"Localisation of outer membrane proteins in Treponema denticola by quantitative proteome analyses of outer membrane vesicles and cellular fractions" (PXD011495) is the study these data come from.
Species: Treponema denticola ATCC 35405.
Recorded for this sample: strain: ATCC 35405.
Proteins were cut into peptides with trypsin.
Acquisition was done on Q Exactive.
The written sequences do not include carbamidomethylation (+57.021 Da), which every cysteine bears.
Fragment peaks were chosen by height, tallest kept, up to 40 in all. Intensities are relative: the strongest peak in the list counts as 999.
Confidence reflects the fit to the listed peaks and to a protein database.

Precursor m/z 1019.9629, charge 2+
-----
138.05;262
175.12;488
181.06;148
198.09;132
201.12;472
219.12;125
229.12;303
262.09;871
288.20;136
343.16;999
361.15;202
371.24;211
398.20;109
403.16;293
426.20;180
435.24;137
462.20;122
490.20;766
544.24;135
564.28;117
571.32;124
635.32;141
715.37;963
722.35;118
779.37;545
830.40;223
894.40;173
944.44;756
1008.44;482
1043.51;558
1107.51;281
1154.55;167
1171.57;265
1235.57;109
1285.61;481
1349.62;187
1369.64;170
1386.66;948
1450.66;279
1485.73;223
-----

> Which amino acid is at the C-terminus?
Residue: arginine (R).

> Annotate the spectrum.
y1 +R = 175.12, y2 +L = 288.20, y3 +M(ox) = 435.24, y4 +E = 564.28, y5 +A = 635.32, y6 +S = 722.35, y7 +G = 779.37, y8 +D = 894.40, y9 +N = 1008.44, y10 +V = 1107.51, y11 +Q = 1235.57, y12 +N = 1349.62, y13 +T = 1450.66, b2 +DI = 229.12, b3 +N = 343.16, b4 +M(ox) = 490.20, y3-CH4SO = 371.24, y5-CH4SO = 571.32, y7-CH4SO = 715.37, y8-CH4SO = 830.40, y9-CH4SO = 944.44, y10-CH4SO = 1043.51, y11-CH4SO = 1171.57, y12-CH4SO = 1285.61, y13-CH4SO = 1386.66, y14-CH4SO = 1485.73, b4-CH4SO = 426.20, a2 = 201.12, a4 = 462.20, int. NM(ox) = 262.09, int. NM(ox)V = 361.15

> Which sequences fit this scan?
1. DINM(ox)VTNQVNDGSAEM(ox)LR: 99%

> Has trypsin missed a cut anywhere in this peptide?
None.